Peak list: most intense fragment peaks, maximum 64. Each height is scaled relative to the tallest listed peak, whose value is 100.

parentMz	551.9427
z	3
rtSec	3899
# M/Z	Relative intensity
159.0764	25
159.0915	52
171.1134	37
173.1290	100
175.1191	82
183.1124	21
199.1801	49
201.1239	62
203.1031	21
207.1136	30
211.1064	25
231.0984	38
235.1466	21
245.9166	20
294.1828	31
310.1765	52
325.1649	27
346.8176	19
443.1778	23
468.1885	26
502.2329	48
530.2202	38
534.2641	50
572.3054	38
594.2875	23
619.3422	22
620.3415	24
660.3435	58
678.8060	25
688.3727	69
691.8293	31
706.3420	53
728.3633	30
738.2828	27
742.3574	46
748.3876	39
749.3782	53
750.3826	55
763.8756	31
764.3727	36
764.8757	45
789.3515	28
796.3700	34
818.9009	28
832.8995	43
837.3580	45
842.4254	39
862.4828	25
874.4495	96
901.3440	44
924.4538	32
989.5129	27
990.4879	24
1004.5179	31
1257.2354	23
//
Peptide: AVTEETVKEFM[Oxidation]TPR (90%)
PTMs: oxidation on M11
Calculated monoisotopic mass: 1652.8080 Da
Share of listed intensity explained: 14%
Bonds covered: 5 of 13
Order taken from the database: A1-V2, T3-V7, E9-T12
Fragment annotation:
175.1191 → y1
796.3700 → y6
924.4538 → y7
742.3574 → y12 2+
171.1134 → b2
691.8293 → b12 2+
325.1649 → y5-H2O 2+

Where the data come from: The sample derives from Mus musculus. Enzyme: trypsin. Mass spectrometer Orbitrap Exploris 480, fragmentation HCD.